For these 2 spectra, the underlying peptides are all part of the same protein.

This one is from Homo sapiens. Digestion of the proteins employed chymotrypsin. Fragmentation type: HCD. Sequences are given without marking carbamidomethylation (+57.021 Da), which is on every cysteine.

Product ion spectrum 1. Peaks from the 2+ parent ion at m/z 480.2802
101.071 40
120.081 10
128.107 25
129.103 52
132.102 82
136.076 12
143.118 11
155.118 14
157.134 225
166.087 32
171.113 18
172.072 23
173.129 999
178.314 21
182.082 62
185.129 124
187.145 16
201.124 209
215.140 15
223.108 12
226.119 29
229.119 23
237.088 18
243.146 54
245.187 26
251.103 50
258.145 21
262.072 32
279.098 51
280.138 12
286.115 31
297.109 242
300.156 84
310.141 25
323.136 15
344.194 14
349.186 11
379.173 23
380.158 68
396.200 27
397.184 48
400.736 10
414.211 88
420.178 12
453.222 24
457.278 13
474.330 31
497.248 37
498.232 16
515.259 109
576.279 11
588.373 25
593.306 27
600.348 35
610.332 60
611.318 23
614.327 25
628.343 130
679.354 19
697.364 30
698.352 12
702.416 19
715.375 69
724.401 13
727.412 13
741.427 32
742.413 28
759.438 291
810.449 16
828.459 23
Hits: {"TVGNNKTLL": 0.99}
Identified fragments: 173.129 (a2), 759.438 (y7), 201.124 (b2), 414.211 (internal GNNK), 132.102 (y1), 715.375 (b7), 243.146 (internal NK), 741.427 (y7-H2O), 286.115 (internal GNN), 474.330 (y4), 697.364 (b7-H2O), 742.413 (y7-NH3), 245.187 (y2), 614.327 (b6), 588.373 (y5), 172.072 (internal GN), 828.459 (b8), 258.145 (b3), 702.416 (y6), 187.145 (internal TL-CO), 810.449 (b8-H2O), 215.140 (internal TL), 344.194 (internal NKT), 457.278 (internal NKTL), 698.352 (b7-NH3), 349.186 (b7-H2O²⁺)

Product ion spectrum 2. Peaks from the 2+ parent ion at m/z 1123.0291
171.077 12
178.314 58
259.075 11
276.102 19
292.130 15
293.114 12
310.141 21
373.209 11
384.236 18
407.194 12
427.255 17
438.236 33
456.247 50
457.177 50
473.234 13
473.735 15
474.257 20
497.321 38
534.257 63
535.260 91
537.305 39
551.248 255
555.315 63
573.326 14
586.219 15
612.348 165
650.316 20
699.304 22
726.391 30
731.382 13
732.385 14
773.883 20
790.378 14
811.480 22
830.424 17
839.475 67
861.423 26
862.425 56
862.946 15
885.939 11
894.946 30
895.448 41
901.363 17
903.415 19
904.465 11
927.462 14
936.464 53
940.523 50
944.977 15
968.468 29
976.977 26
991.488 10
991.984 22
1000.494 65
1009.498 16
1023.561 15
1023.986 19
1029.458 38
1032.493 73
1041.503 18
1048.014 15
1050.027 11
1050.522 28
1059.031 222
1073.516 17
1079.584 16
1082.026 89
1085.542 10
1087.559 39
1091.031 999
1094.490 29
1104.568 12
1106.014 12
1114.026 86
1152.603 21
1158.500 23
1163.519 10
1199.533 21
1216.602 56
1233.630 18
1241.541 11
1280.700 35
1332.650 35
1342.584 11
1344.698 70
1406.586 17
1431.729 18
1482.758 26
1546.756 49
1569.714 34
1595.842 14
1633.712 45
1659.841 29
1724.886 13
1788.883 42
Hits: {"RQVLDNLTM[+15.9949]EKSDLEM[+15.9949]QY": 0.99}
Identified fragments: 1091.031 (p-CH4SO²⁺), 612.348 (b5), 1114.026 (p-H2O²⁺), 1032.493 (b17²⁺), 1344.698 (b11), 839.475 (b7), 1216.602 (b10), 457.177 (y3), 940.523 (b8), 456.247 (internal QVLD), 1546.756 (b13), 1633.712 (y13), 1788.883 (b15), 895.448 (b15²⁺ M+1), 1087.559 (b9), 497.321 (b4), 1029.458 (y8), 1280.700 (b11-CH4SO), 1569.714 (y13-CH4SO), 894.946 (b15²⁺), 726.391 (b6), 1659.841 (b14), 968.468 (b16²⁺), 1482.758 (b13-CH4SO), 1158.500 (y9), 811.480 (a7), 699.304 (y5), 1152.603 (b10-CH4SO), 310.141 (y2), 773.883 (b13²⁺), 1023.986 (b17-NH3²⁺), 384.236 (b3), 1431.729 (b12), 830.424 (b14²⁺), 901.363 (y7), 1406.586 (y11), 586.219 (y4), 292.130 (y2-H2O), 1023.561 (b9-CH4SO), 1595.842 (b14-CH4SO), 1724.886 (b15-CH4SO), 293.114 (y2-NH3), 885.939 (b15-H2O²⁺), 1241.541 (y10-CH4SO), 1342.584 (y11-CH4SO)

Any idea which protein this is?
Keratin, type I cytoskeletal 9 (KRT9, P35527).

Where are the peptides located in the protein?
TVGNNKTLL (219-227), RQVLDNLTMEKSDLEMQY (261-278).

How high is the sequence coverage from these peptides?
That is 27 of 623 residues, so 4%.